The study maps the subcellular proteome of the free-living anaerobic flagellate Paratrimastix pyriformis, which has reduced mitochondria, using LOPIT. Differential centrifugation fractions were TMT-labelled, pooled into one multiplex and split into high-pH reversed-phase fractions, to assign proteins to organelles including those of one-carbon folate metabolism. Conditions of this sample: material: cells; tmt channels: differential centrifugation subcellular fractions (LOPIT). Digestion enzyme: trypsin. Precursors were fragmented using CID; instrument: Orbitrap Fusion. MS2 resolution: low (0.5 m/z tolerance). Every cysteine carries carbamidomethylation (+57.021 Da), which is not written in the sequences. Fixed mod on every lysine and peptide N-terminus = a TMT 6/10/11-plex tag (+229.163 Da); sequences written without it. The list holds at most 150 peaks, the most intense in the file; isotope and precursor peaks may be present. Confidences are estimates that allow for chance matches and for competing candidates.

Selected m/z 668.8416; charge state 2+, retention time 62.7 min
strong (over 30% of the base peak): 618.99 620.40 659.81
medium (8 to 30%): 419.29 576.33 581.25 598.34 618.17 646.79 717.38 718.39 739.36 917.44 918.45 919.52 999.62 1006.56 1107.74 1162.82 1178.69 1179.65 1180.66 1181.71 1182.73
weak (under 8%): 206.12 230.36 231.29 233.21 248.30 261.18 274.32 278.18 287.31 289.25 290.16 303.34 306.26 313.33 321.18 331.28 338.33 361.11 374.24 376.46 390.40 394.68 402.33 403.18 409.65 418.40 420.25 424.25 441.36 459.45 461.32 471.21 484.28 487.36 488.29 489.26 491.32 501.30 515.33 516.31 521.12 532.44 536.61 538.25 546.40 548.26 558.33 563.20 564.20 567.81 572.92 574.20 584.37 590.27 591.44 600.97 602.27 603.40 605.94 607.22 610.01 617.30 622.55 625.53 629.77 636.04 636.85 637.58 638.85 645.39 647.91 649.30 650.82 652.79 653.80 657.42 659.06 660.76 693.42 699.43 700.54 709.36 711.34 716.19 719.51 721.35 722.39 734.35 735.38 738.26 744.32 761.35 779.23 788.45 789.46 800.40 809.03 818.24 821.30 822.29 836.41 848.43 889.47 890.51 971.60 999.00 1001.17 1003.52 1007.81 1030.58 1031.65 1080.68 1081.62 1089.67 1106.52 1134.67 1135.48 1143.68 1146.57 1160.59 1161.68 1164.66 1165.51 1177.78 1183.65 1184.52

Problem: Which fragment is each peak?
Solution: precursor-H2O++ (659.81), b5 (739.36), y8 (1006.56), b7 (999.62), b4 (576.33), y4 (598.34), y4-NH3 (581.25), y7 (919.52), b5-H2O (721.35), y6 (848.43), b2 (418.40), b1 (331.28), b3 (489.26), y5 (761.35), y2-NH3 (321.18), a8 (1134.67), b4-H2O (558.33), a7 (971.60), a1 (303.34), b5-H2O isotope (722.39)

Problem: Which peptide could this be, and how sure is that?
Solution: TSASYPYYR
How sure: confident
Next best: none

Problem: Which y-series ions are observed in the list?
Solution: y4, y5, y6, y7 and y8.